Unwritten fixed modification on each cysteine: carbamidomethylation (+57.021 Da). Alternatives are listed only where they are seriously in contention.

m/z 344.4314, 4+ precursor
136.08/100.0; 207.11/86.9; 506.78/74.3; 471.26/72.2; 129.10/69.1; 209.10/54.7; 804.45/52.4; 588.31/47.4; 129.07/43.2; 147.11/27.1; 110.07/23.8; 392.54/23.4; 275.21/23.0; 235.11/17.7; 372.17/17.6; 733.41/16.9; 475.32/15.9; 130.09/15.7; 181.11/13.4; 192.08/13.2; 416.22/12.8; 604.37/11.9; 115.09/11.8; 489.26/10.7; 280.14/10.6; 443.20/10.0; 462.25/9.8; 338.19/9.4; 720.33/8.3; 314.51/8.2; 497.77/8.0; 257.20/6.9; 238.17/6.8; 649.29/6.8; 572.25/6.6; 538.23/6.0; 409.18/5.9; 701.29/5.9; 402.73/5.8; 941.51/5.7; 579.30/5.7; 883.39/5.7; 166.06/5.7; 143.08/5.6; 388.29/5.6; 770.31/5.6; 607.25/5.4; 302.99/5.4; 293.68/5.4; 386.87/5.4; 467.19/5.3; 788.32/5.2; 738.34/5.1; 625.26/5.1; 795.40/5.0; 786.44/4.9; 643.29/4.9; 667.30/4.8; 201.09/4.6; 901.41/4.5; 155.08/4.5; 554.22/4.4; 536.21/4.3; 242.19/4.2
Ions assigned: 147.11 [y1], 275.21 [y2], 388.29 [y3], 475.32 [y4], 238.17 [y4 2+], 604.37 [y5], 733.41 [y6], 804.45 [y7], 402.73 [y7 2+], 941.51 [y8], 471.26 [y8 2+], 314.51 [y8 3+], 506.78 [y9 2+], 338.19 [y9 3+], 588.31 [y10 2+], 392.54 [y10 3+], 416.22 [y11 3+], 129.07 [b2], 129.10 [y1-H2O], 130.09 [y1-NH3], 257.20 [y2-H2O], 293.68 [y5-H2O 2+], 786.44 [y7-H2O], 462.25 [y8-H2O 2+], 497.77 [y9-H2O 2+], 579.30 [y10-H2O 2+], 115.09 [internal-AA-CO], 143.08 [internal-AA], 181.11 [internal-AH-CO], 201.09 [internal-AE], 207.11 [internal-AY-CO], 209.10 [internal-AH], 235.11 [internal-AY], 242.19 [internal-IK], 280.14 [internal-AHA], 372.17 [internal-YAH], 409.18 [internal-AHAE], 443.20 [internal-AYAH], 467.19 [internal-HAEE], 110.07 [imm. H], 136.08 [imm. Y]
Putative peptide: GAAYAHAEESIKK
Confidence in the match: secure, 99%
Alternative assignments: none
Modifications: none
Error: +1.9 ppm
Share of listed intensity explained: 87%
Bonds covered: 11 of 12
Measured neutral mass: 1373.696 Da
Order not fixed by the main ion series: G1-A2

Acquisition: Sample species: Homo sapiens. Proteins were digested with trypsin. How were the ions fragmented? By HCD.